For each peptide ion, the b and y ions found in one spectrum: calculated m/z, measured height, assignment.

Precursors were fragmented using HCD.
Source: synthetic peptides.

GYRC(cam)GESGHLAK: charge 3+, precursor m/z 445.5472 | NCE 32
peak_mz:147.113, rel:1000, ion:y1
peak_mz:218.150, rel:460, ion:y2
peak_mz:221.092, rel:80, ion:b2
peak_mz:234.650, rel:310, ion:y4 2+
peak_mz:263.161, rel:140, ion:y5 2+
peak_mz:269.116, rel:30, ion:b4 2+
peak_mz:297.626, rel:50, ion:b5 2+
peak_mz:306.677, rel:300, ion:y6 2+
peak_mz:331.234, rel:420, ion:y3
peak_mz:362.148, rel:60, ion:b6 2+
peak_mz:377.193, rel:320, ion:b3
peak_mz:468.293, rel:190, ion:y4
peak_mz:502.704, rel:640, ion:b9 2+
peak_mz:525.314, rel:360, ion:y5
peak_mz:537.224, rel:200, ion:b4
peak_mz:557.775, rel:340, ion:y10 2+
peak_mz:559.246, rel:220, ion:b10 2+
peak_mz:594.245, rel:510, ion:b5
peak_mz:594.764, rel:50, ion:b11 2+
peak_mz:612.346, rel:660, ion:y6
peak_mz:639.306, rel:70, ion:y11 2+
peak_mz:723.288, rel:520, ion:b6
peak_mz:798.410, rel:40, ion:y8
peak_mz:810.320, rel:130, ion:b7
peak_mz:867.341, rel:610, ion:b8
peak_mz:1004.400, rel:110, ion:b9

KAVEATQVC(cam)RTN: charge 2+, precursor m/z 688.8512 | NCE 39
peak_mz:133.061, rel:1000, ion:y1
peak_mz:200.139, rel:348, ion:b2
peak_mz:299.208, rel:261, ion:b3
peak_mz:390.210, rel:174, ion:y3
peak_mz:428.250, rel:130, ion:b4
peak_mz:499.287, rel:87, ion:b5
peak_mz:550.240, rel:348, ion:y4
peak_mz:649.309, rel:304, ion:y5
peak_mz:777.367, rel:261, ion:y6
peak_mz:878.415, rel:478, ion:y7
peak_mz:949.452, rel:652, ion:y8
peak_mz:1078.495, rel:609, ion:y9
peak_mz:1177.563, rel:391, ion:y10
peak_mz:1248.600, rel:348, ion:y11

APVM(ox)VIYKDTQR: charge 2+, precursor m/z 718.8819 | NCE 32
peak_mz:169.097, rel:470, ion:b2
peak_mz:175.119, rel:200, ion:y1
peak_mz:268.166, rel:240, ion:b3
peak_mz:303.178, rel:40, ion:y2
peak_mz:404.225, rel:490, ion:y3
peak_mz:405.709, rel:40, ion:y6 2+
peak_mz:415.201, rel:330, ion:b4
peak_mz:462.251, rel:50, ion:y7 2+
peak_mz:511.785, rel:40, ion:y8 2+
peak_mz:514.269, rel:240, ion:b5
peak_mz:519.252, rel:230, ion:y4
peak_mz:585.303, rel:250, ion:y9 2+
peak_mz:627.353, rel:130, ion:b6
peak_mz:634.837, rel:140, ion:y10 2+
peak_mz:647.347, rel:290, ion:y5
peak_mz:683.363, rel:480, ion:y11 2+
peak_mz:810.410, rel:990, ion:y6
peak_mz:923.495, rel:1000, ion:y7
peak_mz:1022.563, rel:690, ion:y8
peak_mz:1033.539, rel:60, ion:b9
peak_mz:1169.598, rel:240, ion:y9
peak_mz:1268.667, rel:140, ion:y10

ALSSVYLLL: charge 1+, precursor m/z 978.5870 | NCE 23
peak_mz:245.186, rel:50, ion:y2
peak_mz:272.160, rel:20, ion:b3
peak_mz:358.270, rel:20, ion:y3
peak_mz:359.193, rel:20, ion:b4
peak_mz:458.261, rel:190, ion:b5
peak_mz:521.333, rel:150, ion:y4
peak_mz:620.402, rel:20, ion:y5
peak_mz:621.324, rel:510, ion:b6
peak_mz:707.434, rel:10, ion:y6
peak_mz:734.408, rel:1000, ion:b7
peak_mz:794.466, rel:10, ion:y7
peak_mz:847.492, rel:640, ion:b8

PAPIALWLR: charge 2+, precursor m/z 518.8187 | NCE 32
peak_mz:169.097, rel:370, ion:b2
peak_mz:175.119, rel:70, ion:y1
peak_mz:266.150, rel:40, ion:b3
peak_mz:288.203, rel:40, ion:y2
peak_mz:379.234, rel:20, ion:b4
peak_mz:434.774, rel:900, ion:y7 2+
peak_mz:450.271, rel:20, ion:b5
peak_mz:470.292, rel:40, ion:y8 2+
peak_mz:474.282, rel:130, ion:y3
peak_mz:587.366, rel:200, ion:y4
peak_mz:658.404, rel:1000, ion:y5
peak_mz:771.488, rel:290, ion:y6
peak_mz:868.540, rel:990, ion:y7
peak_mz:939.577, rel:150, ion:y8

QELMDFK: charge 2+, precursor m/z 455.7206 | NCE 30
peak_mz:147.113, rel:310, ion:y1
peak_mz:258.108, rel:70, ion:b2
peak_mz:294.181, rel:1000, ion:y2
peak_mz:327.170, rel:60, ion:y5 2+
peak_mz:371.193, rel:20, ion:b3
peak_mz:409.208, rel:390, ion:y3
peak_mz:540.249, rel:450, ion:y4
peak_mz:653.333, rel:290, ion:y5
peak_mz:782.375, rel:50, ion:y6

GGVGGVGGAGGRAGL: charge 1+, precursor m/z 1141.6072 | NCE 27
peak_mz:530.305, rel:167, ion:y6
peak_mz:612.310, rel:143, ion:b9
peak_mz:658.363, rel:143, ion:y8
peak_mz:715.385, rel:214, ion:y9
peak_mz:882.454, rel:1000, ion:b12
peak_mz:928.496, rel:190, ion:y12
peak_mz:953.491, rel:286, ion:b13
peak_mz:1010.513, rel:333, ion:b14
peak_mz:1027.564, rel:143, ion:y13

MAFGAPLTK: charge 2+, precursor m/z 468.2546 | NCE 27
peak_mz:147.113, rel:30, ion:y1
peak_mz:203.085, rel:490, ion:b2
peak_mz:248.160, rel:50, ion:y2
peak_mz:350.153, rel:50, ion:b3
peak_mz:367.216, rel:250, ion:y7 2+
peak_mz:402.734, rel:10, ion:y8 2+
peak_mz:458.297, rel:300, ion:y4
peak_mz:529.334, rel:90, ion:y5
peak_mz:586.356, rel:550, ion:y6
peak_mz:733.424, rel:1000, ion:y7
peak_mz:804.461, rel:420, ion:y8

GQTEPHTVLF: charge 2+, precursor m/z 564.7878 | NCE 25
peak_mz:166.086, rel:980, ion:y1
peak_mz:186.087, rel:820, ion:b2
peak_mz:279.170, rel:560, ion:y2
peak_mz:287.135, rel:190, ion:b3
peak_mz:376.172, rel:10, ion:b7 2+
peak_mz:416.178, rel:60, ion:b4
peak_mz:425.706, rel:70, ion:b8 2+
peak_mz:472.248, rel:50, ion:y8 2+
peak_mz:479.286, rel:20, ion:y4
peak_mz:482.248, rel:130, ion:b9 2+
peak_mz:536.277, rel:20, ion:y9 2+
peak_mz:616.345, rel:70, ion:y5
peak_mz:650.289, rel:20, ion:b6
peak_mz:713.398, rel:750, ion:y6
peak_mz:751.337, rel:40, ion:b7
peak_mz:842.441, rel:200, ion:y7
peak_mz:850.405, rel:530, ion:b8
peak_mz:943.488, rel:1000, ion:y8
peak_mz:963.489, rel:720, ion:b9

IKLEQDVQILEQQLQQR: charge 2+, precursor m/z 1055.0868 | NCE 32
peak_mz:175.119, rel:210, ion:y1
peak_mz:242.186, rel:290, ion:b2
peak_mz:303.178, rel:130, ion:y2
peak_mz:355.270, rel:200, ion:b3
peak_mz:431.236, rel:230, ion:y3
peak_mz:484.313, rel:90, ion:b4
peak_mz:544.320, rel:190, ion:y4
peak_mz:612.372, rel:80, ion:b5
peak_mz:672.379, rel:200, ion:y5
peak_mz:727.398, rel:200, ion:b6
peak_mz:800.437, rel:430, ion:y6
peak_mz:826.467, rel:220, ion:b7
peak_mz:929.480, rel:620, ion:y7
peak_mz:954.525, rel:220, ion:b8
peak_mz:998.545, rel:250, ion:y16 2+
peak_mz:1042.564, rel:1000, ion:y8
peak_mz:1067.609, rel:220, ion:b9
peak_mz:1155.648, rel:590, ion:y9
peak_mz:1180.694, rel:90, ion:b10
peak_mz:1283.707, rel:800, ion:y10
peak_mz:1309.736, rel:70, ion:b11
peak_mz:1382.775, rel:480, ion:y11
peak_mz:1437.795, rel:60, ion:b12
peak_mz:1497.802, rel:450, ion:y12
peak_mz:1565.853, rel:40, ion:b13
peak_mz:1625.861, rel:360, ion:y13
peak_mz:1678.937, rel:30, ion:b14
peak_mz:1754.903, rel:300, ion:y14
peak_mz:1867.987, rel:260, ion:y15

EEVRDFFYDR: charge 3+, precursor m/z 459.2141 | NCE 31
peak_mz:175.119, rel:350, ion:y1
peak_mz:227.108, rel:50, ion:y3 2+
peak_mz:259.092, rel:20, ion:b2
peak_mz:290.146, rel:230, ion:y2
peak_mz:300.642, rel:40, ion:y4 2+
peak_mz:453.209, rel:1000, ion:y3
peak_mz:509.741, rel:230, ion:y7 2+
peak_mz:559.275, rel:310, ion:y8 2+
peak_mz:600.278, rel:430, ion:y4
peak_mz:623.796, rel:120, ion:y9 2+
peak_mz:629.289, rel:30, ion:b5
peak_mz:747.346, rel:40, ion:y5
peak_mz:776.357, rel:40, ion:b6
peak_mz:862.373, rel:30, ion:y6

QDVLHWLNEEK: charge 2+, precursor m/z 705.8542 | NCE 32
peak_mz:147.113, rel:520, ion:y1
peak_mz:244.093, rel:830, ion:b2
peak_mz:276.155, rel:510, ion:y2
peak_mz:297.156, rel:60, ion:b5 2+
peak_mz:343.161, rel:800, ion:b3
peak_mz:390.195, rel:10, ion:b6 2+
peak_mz:405.198, rel:140, ion:y3
peak_mz:456.245, rel:90, ion:b4
peak_mz:478.235, rel:490, ion:y7 2+
peak_mz:503.759, rel:20, ion:b8 2+
peak_mz:519.241, rel:540, ion:y4
peak_mz:534.777, rel:120, ion:y8 2+
peak_mz:568.280, rel:10, ion:b9 2+
peak_mz:584.311, rel:130, ion:y9 2+
peak_mz:593.304, rel:250, ion:b5
peak_mz:632.325, rel:650, ion:y5
peak_mz:632.801, rel:20, ion:b10 2+
peak_mz:641.825, rel:100, ion:y10 2+
peak_mz:779.383, rel:160, ion:b6
peak_mz:818.404, rel:1000, ion:y6
peak_mz:892.468, rel:140, ion:b7
peak_mz:955.463, rel:810, ion:y7
peak_mz:1006.510, rel:60, ion:b8
peak_mz:1068.547, rel:280, ion:y8
peak_mz:1135.553, rel:70, ion:b9
peak_mz:1167.616, rel:110, ion:y9
peak_mz:1264.596, rel:50, ion:b10
peak_mz:1282.643, rel:50, ion:y10

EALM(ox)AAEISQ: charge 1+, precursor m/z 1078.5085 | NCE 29
peak_mz:201.087, rel:160, ion:b2
peak_mz:234.108, rel:130, ion:y2
peak_mz:314.171, rel:310, ion:b3
peak_mz:461.206, rel:230, ion:b4
peak_mz:532.244, rel:500, ion:b5
peak_mz:603.281, rel:640, ion:b6
peak_mz:732.323, rel:1000, ion:b7
peak_mz:845.407, rel:320, ion:b8
peak_mz:932.439, rel:160, ion:b9